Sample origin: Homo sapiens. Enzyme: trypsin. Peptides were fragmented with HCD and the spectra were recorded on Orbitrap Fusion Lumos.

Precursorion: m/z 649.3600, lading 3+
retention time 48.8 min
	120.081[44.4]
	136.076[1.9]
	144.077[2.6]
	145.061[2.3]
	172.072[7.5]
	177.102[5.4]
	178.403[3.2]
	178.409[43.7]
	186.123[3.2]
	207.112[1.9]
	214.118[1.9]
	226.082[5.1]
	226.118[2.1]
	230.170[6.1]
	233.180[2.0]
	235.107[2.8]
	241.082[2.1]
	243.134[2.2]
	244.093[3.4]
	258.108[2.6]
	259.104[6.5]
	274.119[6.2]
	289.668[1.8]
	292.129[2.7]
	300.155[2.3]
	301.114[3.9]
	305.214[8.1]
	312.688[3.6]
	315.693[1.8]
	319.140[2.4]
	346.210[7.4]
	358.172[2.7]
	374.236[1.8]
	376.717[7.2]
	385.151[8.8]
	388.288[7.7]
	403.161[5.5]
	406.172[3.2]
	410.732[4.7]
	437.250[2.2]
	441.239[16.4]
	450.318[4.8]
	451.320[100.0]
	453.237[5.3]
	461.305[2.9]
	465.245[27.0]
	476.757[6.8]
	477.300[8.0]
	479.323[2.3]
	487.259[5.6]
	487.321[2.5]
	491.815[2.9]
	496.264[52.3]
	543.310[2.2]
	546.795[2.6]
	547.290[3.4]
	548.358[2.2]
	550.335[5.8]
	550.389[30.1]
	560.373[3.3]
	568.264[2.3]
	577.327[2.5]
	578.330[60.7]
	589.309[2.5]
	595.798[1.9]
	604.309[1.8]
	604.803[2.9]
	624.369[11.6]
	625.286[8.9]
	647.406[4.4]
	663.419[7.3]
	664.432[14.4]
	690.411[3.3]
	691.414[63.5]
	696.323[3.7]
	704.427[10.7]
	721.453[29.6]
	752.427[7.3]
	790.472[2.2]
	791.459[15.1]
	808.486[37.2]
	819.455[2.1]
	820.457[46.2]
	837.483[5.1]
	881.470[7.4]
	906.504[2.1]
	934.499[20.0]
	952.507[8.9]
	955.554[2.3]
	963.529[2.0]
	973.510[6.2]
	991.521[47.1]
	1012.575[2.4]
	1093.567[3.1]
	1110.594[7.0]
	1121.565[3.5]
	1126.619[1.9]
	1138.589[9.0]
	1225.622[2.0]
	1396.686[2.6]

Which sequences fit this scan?
[+304.2071]-C[+57.0215]LLENGFSGNVK[+304.2071]
Estimated confidence: almost certain

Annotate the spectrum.
y1 (451.320), b3 (691.414), b2 (578.330), b6 (991.521), b4 (820.457), imm F (120.081), y5 (808.486), y2 (550.389), y4 (721.453), b1 (465.245), b5 (934.499), y5-NH3 (791.459), y3 (664.432), y4-NH3 (704.427), b7 (1138.589), intact tag (305.214), NG internal (172.072), a3 (663.419), a7 (1110.594), SGN internal (259.104), b6-H2O (973.510), GFS-H2O internal (274.119), a2 (550.335), EN-H2O internal (226.082), y3-NH3 (647.406), ENG internal (301.114), b7-NH3 (1121.565), EN internal (244.093), NV-CO internal (186.123), NGFS internal (406.172), FS internal (235.107), GFS internal (292.129), SGNV internal (358.172), NG-CO internal (144.077), b10 (1396.686), y7 (1012.575), NGF internal (319.140), SG internal (145.061), y6 (955.554), LE internal (243.134), a1 (437.250), y5-H2O (790.472), a5 (906.504), a6 (963.529), b8 (1225.622), NV internal (214.118), FS-CO internal (207.112), y8 (1126.619)